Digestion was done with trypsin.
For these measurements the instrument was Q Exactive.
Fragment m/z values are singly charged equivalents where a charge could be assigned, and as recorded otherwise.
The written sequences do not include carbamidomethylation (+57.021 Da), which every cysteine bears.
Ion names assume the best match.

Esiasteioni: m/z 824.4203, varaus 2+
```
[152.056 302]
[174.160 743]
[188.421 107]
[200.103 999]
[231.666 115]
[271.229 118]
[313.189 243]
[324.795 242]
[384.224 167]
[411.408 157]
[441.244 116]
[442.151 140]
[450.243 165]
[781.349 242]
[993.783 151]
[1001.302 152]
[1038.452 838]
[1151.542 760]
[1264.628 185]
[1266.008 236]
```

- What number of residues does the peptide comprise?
  It has 14 residues.

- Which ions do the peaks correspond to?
  y3 450.243
y6 781.349
y8 1038.452
y9 1151.542
y10 1264.628
b2 200.103
b3 313.189
b4 384.224

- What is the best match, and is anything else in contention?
  AQIALLEQSEDFQR - 0.99

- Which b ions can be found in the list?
  b2, b3 and b4.

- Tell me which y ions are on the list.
  y3, y6, y8, y9 and y10.

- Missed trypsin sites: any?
  None.